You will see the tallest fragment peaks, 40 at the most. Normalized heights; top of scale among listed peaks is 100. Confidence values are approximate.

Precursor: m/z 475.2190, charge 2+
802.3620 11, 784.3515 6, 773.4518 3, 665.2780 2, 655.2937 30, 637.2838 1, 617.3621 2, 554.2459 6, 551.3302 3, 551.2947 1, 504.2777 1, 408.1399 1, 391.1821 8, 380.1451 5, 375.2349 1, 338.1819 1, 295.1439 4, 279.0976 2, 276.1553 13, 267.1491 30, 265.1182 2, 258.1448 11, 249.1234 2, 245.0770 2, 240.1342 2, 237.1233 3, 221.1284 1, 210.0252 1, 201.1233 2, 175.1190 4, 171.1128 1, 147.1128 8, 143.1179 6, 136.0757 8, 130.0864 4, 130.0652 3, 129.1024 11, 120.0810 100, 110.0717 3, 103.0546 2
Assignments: 120.0810 immonium F; 267.1491 a(2); 655.2937 y(5); 276.1553 y(2); 258.1448 y(2)-H2O; 129.1024 y(1)-H2O; 802.3620 y(6); 391.1821 y(3); 136.0757 immonium Y; 147.1128 y(1); 554.2459 y(4); 784.3515 y(6)-H2O; 380.1451 TYD internal; 295.1439 b(2); 130.0864 y(1)-NH3; 237.1233 TY-CO internal; 265.1182 TY internal; 245.0770 DE internal; 249.1234 FT internal; 279.0976 YD internal; 408.1399 YDE internal; 637.2838 y(5)-H2O; 221.1284 FT-CO internal
Best candidate: FFTYDEK
Posterior probability: 0.99
Alternative assignments: none in contention
PTMs: none | Elemental formula: C46H60N8O14 | Matched intensity: 88% | Measured neutral mass: 948.423 Da | Cleavage: one end was not made by the enzyme | Order taken from the database: none

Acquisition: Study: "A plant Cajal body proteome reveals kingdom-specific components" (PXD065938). The sample material stems from Nicotiana benthamiana. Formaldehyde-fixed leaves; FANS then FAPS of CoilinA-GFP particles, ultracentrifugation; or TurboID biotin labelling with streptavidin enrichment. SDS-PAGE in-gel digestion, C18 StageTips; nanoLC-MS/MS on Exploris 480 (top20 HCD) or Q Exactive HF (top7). Experimental condition: material: leaf; extract: streptavidin-enriched biotinylated proteins; treatment: biotin labelling; method: Q Exactive HF, top7; pooled peak list. Protease used: trypsin. Where isotope peaks gave a fragment's charge, it was converted to its singly charged m/z.